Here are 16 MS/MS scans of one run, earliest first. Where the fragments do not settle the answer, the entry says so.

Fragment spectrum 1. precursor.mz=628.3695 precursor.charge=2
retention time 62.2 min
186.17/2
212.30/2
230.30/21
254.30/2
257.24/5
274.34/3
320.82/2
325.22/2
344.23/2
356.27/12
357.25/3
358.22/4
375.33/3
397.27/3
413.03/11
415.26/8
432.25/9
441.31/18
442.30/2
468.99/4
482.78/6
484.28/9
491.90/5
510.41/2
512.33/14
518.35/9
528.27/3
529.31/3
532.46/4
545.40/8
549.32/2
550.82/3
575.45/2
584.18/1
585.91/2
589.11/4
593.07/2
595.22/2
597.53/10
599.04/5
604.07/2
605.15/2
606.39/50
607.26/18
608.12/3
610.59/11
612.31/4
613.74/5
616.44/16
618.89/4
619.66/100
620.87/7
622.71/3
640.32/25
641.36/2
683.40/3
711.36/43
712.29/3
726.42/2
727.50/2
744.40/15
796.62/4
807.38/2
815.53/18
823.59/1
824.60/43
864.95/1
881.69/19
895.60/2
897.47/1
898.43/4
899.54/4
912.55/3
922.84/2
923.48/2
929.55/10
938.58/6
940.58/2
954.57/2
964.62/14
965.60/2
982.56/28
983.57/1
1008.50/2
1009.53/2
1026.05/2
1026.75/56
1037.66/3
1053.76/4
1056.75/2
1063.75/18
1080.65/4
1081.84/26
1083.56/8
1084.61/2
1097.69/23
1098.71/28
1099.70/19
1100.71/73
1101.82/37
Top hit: (+229.16)-PNAQALGTVR - 99%
Observed mass: 1254.724 Da
Peaks accounted for:
257.24: y2-NH3
274.34: y2
358.22: y3-NH3
375.33: y3
415.26: y4-NH3
432.25: y4
441.31: b2
442.30: b2+i
484.28: a3
512.33: b3
528.27: y5-NH3
545.40: y5
612.31: a4
616.44: y6
619.66: parent-H2O(2+)
640.32: b4
641.36: b4+i
711.36: b5
712.29: b5+i
727.50: y7-NH3
744.40: y7
815.53: y8
824.60: b6
881.69: b7
912.55: y9-NH3
929.55: y9
964.62: b8-H2O
982.56: b8
983.57: b8+i
1063.75: b9-H2O
1081.84: b9

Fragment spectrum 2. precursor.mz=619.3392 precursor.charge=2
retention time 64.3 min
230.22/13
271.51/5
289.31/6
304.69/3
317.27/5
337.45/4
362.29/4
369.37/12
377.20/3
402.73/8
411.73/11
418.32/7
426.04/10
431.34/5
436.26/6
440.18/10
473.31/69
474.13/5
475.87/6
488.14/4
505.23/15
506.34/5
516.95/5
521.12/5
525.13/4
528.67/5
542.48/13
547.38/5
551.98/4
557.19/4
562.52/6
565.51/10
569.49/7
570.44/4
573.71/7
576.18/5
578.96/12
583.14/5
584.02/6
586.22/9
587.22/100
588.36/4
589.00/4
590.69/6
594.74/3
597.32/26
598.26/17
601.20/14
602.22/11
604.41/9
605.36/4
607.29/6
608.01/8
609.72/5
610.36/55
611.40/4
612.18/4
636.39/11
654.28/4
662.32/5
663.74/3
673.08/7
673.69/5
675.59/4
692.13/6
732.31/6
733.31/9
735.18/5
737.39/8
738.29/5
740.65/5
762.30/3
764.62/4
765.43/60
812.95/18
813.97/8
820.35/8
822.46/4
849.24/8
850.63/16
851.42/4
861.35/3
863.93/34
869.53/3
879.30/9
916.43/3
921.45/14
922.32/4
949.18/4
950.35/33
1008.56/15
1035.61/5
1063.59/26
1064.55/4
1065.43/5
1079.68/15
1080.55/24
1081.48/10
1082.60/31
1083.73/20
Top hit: (+229.16)-STFAEGGAIR - 99%
Observed mass: 1236.664 Da
Peaks accounted for:
317.27: b1
418.32: b2
473.31: y5
474.13: y5+i
547.38: b3-H2O
610.36: parent-H2O(2+)
636.39: b4
737.39: a5
765.43: b5
820.35: y8
822.46: b6
861.35: b7-H2O
879.30: b7
921.45: y9
922.32: y9+i
950.35: b8
1035.61: a9
1063.59: b9
1064.55: b9+i

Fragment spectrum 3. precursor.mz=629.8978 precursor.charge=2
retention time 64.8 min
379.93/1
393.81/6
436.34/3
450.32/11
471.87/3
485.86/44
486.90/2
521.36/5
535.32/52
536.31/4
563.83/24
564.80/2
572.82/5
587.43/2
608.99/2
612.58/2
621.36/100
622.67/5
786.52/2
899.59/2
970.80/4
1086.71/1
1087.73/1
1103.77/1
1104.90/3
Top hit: (+229.16)-K(+229.16)AQLAVGN - 99%
Observed mass: 1257.781 Da
Peaks accounted for:
450.32: b4(2+)
485.86: b5(2+)
535.32: b6(2+)
563.83: b7(2+)
587.43: b1
621.36: parent-H2O(2+)
786.52: b3
899.59: b4
970.80: b5

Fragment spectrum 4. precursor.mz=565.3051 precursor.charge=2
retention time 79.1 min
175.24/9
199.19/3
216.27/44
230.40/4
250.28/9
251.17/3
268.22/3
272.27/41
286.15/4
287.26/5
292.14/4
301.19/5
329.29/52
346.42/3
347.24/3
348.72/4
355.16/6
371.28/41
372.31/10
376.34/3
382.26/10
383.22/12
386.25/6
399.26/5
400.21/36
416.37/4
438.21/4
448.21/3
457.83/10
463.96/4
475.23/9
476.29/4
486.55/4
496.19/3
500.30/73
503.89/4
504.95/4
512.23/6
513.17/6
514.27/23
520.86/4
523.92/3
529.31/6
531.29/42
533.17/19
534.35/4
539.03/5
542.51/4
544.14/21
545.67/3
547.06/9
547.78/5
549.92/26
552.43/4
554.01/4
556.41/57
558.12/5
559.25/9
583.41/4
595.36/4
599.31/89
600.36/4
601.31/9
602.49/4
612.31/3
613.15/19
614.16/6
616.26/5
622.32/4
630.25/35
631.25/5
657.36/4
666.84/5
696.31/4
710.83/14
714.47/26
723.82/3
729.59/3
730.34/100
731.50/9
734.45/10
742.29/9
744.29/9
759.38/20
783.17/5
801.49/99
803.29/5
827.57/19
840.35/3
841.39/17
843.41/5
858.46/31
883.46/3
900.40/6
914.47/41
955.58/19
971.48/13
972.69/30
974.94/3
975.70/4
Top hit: TNLAMVEVPR - 99%
Observed mass: 1128.596 Da
Peaks accounted for:
175.24: y1
199.19: b2-NH3
216.27: b2
272.27: y2
301.19: a3
329.29: b3
371.28: y3
382.26: b4-H2O
383.22: b4-NH3
400.21: b4
457.83: y8(2+)
500.30: y4
513.17: b5-H2O
514.27: b5-NH3
531.29: b5
556.41: parent-H2O(2+)
599.31: y5
600.36: y5+i
612.31: b6-H2O
630.25: b6
631.25: b6+i
730.34: y6
731.50: y6+i
742.29: b7-NH3
759.38: b7
801.49: y7
840.35: b8-H2O
841.39: b8-NH3
858.46: b8
914.47: y8
955.58: b9

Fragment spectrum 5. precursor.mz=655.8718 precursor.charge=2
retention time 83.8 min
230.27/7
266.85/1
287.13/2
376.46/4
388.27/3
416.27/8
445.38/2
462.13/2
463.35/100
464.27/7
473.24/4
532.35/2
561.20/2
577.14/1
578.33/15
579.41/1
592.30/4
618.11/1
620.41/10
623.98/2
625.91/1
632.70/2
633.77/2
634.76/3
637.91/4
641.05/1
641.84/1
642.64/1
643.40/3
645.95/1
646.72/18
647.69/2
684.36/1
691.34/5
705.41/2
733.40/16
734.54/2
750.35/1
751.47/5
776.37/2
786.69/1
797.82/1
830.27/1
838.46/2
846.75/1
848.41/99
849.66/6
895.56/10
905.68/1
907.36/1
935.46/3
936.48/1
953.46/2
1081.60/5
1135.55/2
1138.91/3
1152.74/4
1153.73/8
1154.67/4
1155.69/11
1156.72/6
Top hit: (+229.16)-GEGFLN(+0.98)SK(+229.16) - 99%
Observed mass: 1309.729 Da
Peaks accounted for:
376.46: y1
388.27: a2
416.27: b2
463.35: y2
464.27: y2+i
473.24: b3
578.33: y3
579.41: y3+i
592.30: a4
620.41: b4
646.72: parent-H2O(2+)
691.34: y4
705.41: a5
733.40: b5
734.54: b5+i
848.41: b6
895.56: y6
935.46: b7
936.48: b7+i

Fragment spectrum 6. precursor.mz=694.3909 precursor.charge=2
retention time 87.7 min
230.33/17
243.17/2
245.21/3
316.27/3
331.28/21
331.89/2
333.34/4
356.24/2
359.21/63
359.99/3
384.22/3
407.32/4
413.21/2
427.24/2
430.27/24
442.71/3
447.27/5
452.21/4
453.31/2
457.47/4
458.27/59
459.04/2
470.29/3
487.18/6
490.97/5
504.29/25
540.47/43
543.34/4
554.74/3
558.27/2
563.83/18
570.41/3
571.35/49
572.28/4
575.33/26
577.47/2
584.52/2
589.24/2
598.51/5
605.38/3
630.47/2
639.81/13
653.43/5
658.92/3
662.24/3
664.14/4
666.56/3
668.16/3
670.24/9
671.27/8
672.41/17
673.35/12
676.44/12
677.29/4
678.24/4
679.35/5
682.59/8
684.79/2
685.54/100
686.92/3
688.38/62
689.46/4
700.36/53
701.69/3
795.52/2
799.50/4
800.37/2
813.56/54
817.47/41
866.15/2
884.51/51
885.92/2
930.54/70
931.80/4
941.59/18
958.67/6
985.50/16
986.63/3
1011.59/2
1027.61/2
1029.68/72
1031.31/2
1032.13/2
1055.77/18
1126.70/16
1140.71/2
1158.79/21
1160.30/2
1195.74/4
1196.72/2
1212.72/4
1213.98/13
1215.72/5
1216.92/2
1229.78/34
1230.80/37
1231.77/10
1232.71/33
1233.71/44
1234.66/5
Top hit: (+229.16)-EVLELAGNASR - 99%
Observed mass: 1386.767 Da
Peaks accounted for:
245.21: y2-NH3
316.27: y3-NH3
331.28: a1
333.34: y3
359.21: b1
430.27: y4-NH3 or a2
447.27: y4
458.27: b2
504.29: y5
543.34: a3
558.27: y6-NH3
571.35: b3
572.28: b3+i
575.33: y6
672.41: a4
685.54: parent-H2O(2+)
688.38: y7
689.46: y7+i
700.36: b4
795.52: b5-H2O
799.50: y8-H2O
813.56: b5
817.47: y8
884.51: b6
930.54: y9
941.59: b7
1011.59: y10-H2O
1027.61: a8
1029.68: y10
1055.77: b8
1126.70: b9
1195.74: b10-H2O

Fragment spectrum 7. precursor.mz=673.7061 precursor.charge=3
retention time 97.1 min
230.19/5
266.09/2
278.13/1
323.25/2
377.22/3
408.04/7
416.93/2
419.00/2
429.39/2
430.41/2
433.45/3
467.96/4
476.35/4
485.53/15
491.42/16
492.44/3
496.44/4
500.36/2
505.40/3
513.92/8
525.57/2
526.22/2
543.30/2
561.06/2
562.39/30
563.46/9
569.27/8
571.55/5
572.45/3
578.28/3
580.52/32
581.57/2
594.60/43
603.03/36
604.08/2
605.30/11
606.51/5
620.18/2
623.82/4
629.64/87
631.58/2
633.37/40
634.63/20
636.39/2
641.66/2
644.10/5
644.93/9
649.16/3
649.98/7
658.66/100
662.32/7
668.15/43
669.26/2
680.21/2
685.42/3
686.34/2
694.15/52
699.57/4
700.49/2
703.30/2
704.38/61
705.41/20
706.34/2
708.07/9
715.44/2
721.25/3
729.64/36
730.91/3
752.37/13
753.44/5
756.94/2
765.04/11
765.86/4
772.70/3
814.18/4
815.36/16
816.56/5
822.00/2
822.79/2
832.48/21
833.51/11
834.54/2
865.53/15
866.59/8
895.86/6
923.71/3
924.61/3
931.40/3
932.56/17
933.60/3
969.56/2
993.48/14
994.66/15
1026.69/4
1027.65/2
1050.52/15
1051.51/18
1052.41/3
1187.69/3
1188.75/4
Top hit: (+229.16)-FVEFIQGHQAAAK(+229.16)N(+0.98) - 95%
Observed mass: 2018.096 Da
Peaks accounted for:
377.22: b1
476.35: b2
485.53: y7(2+)
491.42: y2
492.44: y2+i
513.92: y8(2+)
562.39: y3
563.46: y3+i
569.27: y9-NH3(2+) or y9-H2O(2+)
594.60: b8(2+)
605.30: b3
629.64: b13(3+)
633.37: y4
634.63: y10(2+)
658.66: b9(2+)
694.15: b10(2+)
704.38: y5
705.41: y5+i
708.07: y11(2+)
729.64: b11(2+)
752.37: b4
753.44: b4+i
765.04: b12(2+)
815.36: y6-NH3
832.48: y6
833.51: y6+i
865.53: b5
866.59: b5+i
969.56: y7
993.48: b6
1026.69: y8
1027.65: y8+i
1050.52: b7
1187.69: b8

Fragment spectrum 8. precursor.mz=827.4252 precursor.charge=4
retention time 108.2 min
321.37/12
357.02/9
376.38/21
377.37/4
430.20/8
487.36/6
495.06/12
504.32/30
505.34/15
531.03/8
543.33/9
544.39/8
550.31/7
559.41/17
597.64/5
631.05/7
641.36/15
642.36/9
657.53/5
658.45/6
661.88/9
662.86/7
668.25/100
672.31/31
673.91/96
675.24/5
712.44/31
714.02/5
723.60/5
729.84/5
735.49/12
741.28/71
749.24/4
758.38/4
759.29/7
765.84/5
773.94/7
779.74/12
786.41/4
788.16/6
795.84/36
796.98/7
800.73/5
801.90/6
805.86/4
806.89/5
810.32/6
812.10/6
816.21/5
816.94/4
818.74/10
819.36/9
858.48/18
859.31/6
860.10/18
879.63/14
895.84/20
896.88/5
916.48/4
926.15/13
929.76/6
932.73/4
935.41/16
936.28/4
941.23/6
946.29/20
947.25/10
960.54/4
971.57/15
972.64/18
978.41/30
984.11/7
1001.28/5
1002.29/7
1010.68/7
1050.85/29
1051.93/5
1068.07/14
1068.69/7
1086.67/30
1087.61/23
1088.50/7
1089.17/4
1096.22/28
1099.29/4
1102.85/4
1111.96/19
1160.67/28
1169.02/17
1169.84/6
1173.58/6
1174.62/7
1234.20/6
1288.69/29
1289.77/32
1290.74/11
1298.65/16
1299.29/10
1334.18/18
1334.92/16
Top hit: (+229.16)-EAIEWLDSN(+0.98)QTAEK(+229.16)DEFEAHQK(+229.16) - 60%; else (+229.16)-EAIEWLDSNQ(+0.98)TAEK(+229.16)DEFEAHQK(+229.16) - 30%
Positional isomers that this scan does not fully resolve.
Observed mass: 3305.672 Da
Peaks accounted for (top candidate):
321.37: y3(2+)
357.02: y4(2+)
376.38: y1
377.37: y1+i
430.20: b2
487.36: y2-NH3
495.06: y6(2+)
504.32: y2
543.33: b3
559.41: y7(2+)
641.36: y3
672.31: b4
673.91: y13(3+)
712.44: y4
741.28: y15(3+)
779.74: y16(3+)
795.84: y9(2+)
858.48: b5
859.31: b5+i
895.84: y11(2+)
935.41: b20(3+)
946.29: y12(2+)
971.57: b6
1086.67: b7 or b15-H2O(2+)
1169.02: y16(2+)
1173.58: b8
1288.69: b9

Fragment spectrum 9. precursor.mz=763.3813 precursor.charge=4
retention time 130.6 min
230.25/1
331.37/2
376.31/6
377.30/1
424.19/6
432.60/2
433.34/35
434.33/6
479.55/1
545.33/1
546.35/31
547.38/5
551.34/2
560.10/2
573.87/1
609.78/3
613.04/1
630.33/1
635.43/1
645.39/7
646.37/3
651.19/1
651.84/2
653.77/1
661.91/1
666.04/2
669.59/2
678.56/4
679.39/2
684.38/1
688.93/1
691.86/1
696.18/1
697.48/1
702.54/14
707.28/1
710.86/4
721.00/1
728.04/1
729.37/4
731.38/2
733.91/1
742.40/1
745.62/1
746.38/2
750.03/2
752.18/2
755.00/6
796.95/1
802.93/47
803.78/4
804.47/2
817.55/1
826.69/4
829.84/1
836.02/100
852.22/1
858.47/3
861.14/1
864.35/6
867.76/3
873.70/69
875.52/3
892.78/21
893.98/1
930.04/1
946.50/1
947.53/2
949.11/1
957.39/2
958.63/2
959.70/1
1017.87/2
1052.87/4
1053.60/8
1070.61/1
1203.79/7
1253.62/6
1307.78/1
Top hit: (+229.16)-RC(+57.02)DAN(+0.98)GFIHGVC(+57.02)TWEAWDVIGK(+229.16) - 80%; else (+229.16)-R(+0.98)C(+57.02)DANGFIHGVC(+57.02)TWEAWDVIGK(+229.16) - 10%
Positional isomers that this scan does not fully resolve.
Observed mass: 3049.496 Da
Peaks accounted for (top candidate):
376.31: y1
377.30: y1+i
424.19: b5(2+)
433.34: y2
434.33: y2+i
546.35: b2 or y3
645.39: y4
646.37: y4+i
702.54: b16(3+)
729.37: b11(2+)
802.93: b18(3+)
836.02: y20(3+) or b19(3+)
873.70: b20(3+)
875.52: y13(2+)
892.78: b21(3+)
1203.79: b18(2+)

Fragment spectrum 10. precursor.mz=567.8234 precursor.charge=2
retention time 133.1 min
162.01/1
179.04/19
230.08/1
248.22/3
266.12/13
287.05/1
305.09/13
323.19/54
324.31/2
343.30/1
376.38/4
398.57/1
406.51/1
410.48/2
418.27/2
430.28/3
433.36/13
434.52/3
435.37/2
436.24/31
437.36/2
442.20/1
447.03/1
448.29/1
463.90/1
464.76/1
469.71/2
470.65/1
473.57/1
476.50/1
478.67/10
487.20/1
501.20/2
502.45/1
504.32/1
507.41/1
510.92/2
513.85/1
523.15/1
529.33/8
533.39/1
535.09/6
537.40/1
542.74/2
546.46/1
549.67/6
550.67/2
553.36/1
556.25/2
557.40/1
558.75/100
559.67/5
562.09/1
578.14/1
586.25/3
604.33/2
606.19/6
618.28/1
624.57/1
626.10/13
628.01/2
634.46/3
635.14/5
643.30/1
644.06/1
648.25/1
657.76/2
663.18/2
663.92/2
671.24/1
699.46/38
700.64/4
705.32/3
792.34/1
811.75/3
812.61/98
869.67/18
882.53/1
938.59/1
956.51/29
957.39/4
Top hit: (+229.16)-LSVGLIGSC(+57.02) - 99%
Observed mass: 1133.632 Da
Peaks accounted for:
179.04: y1
248.22: y2-H2O
266.12: y2
305.09: y3-H2O
323.19: y3
418.27: y4-H2O
430.28: b2
436.24: y4
437.36: y4+i
529.33: b3
558.75: parent-H2O(2+)
586.25: b4
606.19: y6
699.46: b5
700.64: b5+i
705.32: y7
812.61: b6
869.67: b7
956.51: b8
957.39: b8+i

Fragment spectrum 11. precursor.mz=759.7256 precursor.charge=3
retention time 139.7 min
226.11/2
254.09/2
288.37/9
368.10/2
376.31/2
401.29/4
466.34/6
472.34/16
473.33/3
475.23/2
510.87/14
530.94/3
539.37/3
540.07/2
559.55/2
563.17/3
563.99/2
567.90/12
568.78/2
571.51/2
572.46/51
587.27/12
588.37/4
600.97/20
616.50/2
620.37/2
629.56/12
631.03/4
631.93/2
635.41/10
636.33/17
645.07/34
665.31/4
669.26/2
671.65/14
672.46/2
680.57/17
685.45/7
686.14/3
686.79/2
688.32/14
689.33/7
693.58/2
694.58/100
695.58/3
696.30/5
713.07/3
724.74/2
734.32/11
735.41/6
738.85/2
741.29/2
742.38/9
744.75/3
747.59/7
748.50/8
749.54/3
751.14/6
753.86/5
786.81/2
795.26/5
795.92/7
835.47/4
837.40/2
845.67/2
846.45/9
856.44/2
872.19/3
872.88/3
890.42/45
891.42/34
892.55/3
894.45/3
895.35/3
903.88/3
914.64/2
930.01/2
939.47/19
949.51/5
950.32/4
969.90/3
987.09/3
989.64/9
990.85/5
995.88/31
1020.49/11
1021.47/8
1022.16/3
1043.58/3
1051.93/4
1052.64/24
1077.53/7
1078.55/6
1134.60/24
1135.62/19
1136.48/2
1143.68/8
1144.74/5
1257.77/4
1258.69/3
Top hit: unassigned
Observed mass: 2276.155 Da

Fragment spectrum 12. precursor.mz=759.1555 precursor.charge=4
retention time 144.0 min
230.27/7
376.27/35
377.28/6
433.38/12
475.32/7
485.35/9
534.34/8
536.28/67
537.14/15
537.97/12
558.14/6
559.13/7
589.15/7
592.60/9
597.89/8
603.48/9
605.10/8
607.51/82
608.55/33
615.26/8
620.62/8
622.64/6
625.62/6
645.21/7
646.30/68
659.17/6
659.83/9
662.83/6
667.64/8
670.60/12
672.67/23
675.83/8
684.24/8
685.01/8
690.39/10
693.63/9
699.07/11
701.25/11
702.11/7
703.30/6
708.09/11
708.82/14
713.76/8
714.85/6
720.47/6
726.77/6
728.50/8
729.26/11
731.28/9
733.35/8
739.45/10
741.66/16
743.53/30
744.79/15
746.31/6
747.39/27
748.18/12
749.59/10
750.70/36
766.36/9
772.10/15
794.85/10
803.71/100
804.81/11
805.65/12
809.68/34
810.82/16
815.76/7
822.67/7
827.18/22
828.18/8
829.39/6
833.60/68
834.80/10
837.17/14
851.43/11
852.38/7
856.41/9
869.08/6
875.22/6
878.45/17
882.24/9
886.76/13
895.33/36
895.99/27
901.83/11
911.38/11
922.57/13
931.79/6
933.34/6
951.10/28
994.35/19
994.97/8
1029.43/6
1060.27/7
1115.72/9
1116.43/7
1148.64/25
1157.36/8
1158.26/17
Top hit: (+229.16)-VFESEFFVEAAFRPTPAGTLAC(+57.02)K(+229.16) with an M+1 precursor - 99%
Observed mass: 3032.593 Da (M+1 peak)
Peaks accounted for:
376.27: y1
377.28: y1+i
475.32: y7(2+)
536.28: y2
537.14: y2+i
607.51: y3
608.55: y3+i
701.25: y11(2+)
720.47: y4
743.53: b11(2+)
878.45: y6
895.33: b13(2+)
994.35: b15(2+)
1115.72: b7
1157.36: b19(2+)

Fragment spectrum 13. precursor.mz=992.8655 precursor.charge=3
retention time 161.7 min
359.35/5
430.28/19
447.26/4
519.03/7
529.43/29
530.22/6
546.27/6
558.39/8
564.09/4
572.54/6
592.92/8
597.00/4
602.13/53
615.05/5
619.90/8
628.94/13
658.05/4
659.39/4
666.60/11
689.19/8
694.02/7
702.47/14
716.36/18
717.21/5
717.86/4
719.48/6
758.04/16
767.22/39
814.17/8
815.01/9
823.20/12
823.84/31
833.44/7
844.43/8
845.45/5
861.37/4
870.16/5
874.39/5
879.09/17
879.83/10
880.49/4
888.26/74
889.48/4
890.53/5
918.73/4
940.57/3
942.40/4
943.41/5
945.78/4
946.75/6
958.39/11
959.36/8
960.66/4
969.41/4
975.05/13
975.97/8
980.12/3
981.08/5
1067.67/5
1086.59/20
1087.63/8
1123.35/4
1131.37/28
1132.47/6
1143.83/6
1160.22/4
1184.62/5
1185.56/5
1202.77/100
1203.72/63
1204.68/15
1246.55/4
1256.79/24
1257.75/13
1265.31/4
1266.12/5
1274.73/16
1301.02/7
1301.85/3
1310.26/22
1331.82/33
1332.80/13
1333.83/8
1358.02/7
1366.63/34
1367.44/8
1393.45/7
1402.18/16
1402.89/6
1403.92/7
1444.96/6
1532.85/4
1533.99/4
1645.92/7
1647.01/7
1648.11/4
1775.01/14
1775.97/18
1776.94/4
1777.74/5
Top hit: (+229.16)-TVVW(+3.99)NGPVGIFEIEPFNQGTQAIAR - 90%
Observed mass: 2975.575 Da
Peaks accounted for:
359.35: y3
430.28: y4 or b2
529.43: b3
558.39: y5
602.13: y11(2+)
628.94: b10(2+)
659.39: y6
666.60: y12(2+)
702.47: b11(2+) or b4-NH3
716.36: y7
717.21: y7+i
719.48: b4
758.04: b12-H2O(2+)
767.22: b12(2+)
823.84: b13(2+)
833.44: b5
844.43: y8
845.45: y8+i
879.09: b14-H2O(2+)
888.26: b14(2+)
890.53: b6
940.57: y9-H2O
958.39: y9
959.36: y9+i
1086.59: b8
1087.63: b8+i
1131.37: b18(2+)
1143.83: b9
1184.62: y11-H2O
1202.77: y11
1203.72: y11+i
1256.79: b10
1257.75: b10+i
1331.82: y12
1332.80: y12+i
1366.63: b23(2+)
1402.18: b24(2+)
1403.92: b11
1444.96: y13
1532.85: b12
1533.99: b12+i
1645.92: b13
1647.01: b13+i
1775.01: b14
1775.97: b14+i

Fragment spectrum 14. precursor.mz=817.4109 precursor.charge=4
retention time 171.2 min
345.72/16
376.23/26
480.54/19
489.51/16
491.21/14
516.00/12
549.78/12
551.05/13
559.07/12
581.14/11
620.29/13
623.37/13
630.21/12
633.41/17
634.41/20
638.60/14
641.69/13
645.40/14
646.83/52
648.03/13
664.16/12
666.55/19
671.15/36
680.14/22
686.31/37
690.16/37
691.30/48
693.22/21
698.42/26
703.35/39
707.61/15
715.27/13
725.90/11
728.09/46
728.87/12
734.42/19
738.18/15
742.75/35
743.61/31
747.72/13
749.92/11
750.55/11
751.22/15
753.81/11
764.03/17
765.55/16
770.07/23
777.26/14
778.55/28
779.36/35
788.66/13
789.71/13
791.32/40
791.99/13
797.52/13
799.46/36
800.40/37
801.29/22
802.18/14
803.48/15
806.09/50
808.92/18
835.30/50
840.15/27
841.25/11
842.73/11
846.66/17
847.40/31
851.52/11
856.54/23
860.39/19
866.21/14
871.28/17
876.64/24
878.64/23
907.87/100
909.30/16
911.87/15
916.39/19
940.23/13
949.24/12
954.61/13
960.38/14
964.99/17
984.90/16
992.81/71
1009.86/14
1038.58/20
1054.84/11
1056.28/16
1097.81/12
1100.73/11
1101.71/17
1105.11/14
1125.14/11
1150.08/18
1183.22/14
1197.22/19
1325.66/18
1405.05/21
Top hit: none found
Observed mass: 3265.614 Da

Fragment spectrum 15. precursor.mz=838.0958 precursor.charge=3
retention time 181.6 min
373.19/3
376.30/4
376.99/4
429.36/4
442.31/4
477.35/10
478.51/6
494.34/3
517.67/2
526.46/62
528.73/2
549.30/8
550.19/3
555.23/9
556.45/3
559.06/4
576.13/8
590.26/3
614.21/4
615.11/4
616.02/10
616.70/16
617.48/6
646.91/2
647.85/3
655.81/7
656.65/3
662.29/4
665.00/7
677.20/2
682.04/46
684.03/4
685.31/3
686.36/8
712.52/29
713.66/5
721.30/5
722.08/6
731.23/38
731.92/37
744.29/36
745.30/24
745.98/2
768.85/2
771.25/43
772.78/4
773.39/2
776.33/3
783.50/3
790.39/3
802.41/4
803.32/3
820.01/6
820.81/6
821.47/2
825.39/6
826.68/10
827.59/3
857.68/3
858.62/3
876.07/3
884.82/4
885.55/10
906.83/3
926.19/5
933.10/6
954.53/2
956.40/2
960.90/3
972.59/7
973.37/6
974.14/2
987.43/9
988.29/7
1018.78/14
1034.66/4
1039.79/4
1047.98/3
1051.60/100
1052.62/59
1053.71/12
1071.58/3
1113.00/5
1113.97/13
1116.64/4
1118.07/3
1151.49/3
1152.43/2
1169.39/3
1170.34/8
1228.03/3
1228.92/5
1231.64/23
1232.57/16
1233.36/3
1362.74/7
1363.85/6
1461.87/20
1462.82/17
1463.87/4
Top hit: (+229.16)-VLIMDN(+0.98)AEDMVPEYLNFIR - 85%
Observed mass: 2511.266 Da
Peaks accounted for:
442.31: b2
526.46: y8(2+)
549.30: y4
550.19: y4+i
555.23: b3
576.13: y9(2+)
616.70: b9(2+)
662.29: y5
682.04: b10(2+)
686.36: b4
731.23: b11(2+)
771.25: b12-H2O(2+)
783.50: b5-H2O
825.39: y6
954.53: y7
987.43: b7
988.29: b7+i
1051.60: y8
1052.62: y8+i
1116.64: b8
1231.64: b9
1232.57: b9+i
1362.74: b10
1363.85: b10+i
1461.87: b11
1462.82: b11+i

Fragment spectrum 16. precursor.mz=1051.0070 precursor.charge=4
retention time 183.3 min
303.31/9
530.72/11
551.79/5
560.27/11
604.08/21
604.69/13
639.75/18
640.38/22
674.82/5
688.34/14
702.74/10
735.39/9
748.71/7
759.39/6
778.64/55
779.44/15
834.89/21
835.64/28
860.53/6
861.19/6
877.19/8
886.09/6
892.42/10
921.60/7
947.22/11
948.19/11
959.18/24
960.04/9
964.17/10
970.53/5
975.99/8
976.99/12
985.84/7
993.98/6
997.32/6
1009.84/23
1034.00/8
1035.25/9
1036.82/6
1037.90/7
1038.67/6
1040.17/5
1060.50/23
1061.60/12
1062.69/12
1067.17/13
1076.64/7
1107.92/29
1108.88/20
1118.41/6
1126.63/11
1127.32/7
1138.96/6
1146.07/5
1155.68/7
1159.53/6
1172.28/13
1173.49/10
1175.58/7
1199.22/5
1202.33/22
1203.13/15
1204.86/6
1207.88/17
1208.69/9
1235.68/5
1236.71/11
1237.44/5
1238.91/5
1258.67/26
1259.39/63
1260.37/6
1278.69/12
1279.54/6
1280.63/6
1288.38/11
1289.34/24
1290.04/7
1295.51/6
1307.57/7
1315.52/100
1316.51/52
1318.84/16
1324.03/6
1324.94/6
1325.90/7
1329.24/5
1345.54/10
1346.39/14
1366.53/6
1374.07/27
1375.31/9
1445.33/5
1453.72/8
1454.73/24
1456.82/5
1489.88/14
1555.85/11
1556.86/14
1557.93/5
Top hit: (+229.16)-M(+15.99)ATSDPDIFAC(+57.02)GDC(+57.02)AEFDGLLLPLWNNATAQGTVAGR with an M+1 precursor - 85%
Observed mass: 4199.999 Da (M+1 peak)
Peaks accounted for:
303.31: y3
560.27: y6
688.34: y7
759.39: y8
778.64: y15(2+)
860.53: y9
976.99: y19(2+)
1034.00: y20(2+)
1076.64: b8
1107.92: y21(2+)
1159.53: y12
1172.28: y22(2+)
1207.88: y23(2+)
1345.54: y13 or y25(2+)
1374.07: y26(2+)
1453.72: y27(2+)
1454.73: b11
1555.85: y15

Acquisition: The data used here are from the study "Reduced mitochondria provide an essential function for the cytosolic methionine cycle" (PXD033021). Organism: Paratrimastix pyriformis. Experimental condition: material: cells; tmt channels: differential centrifugation subcellular fractions (LOPIT). Enzymatic digestion was performed using trypsin. Instrument: Orbitrap Fusion (fragmentation by CID). Expect fragment mass errors of up to 0.5 m/z.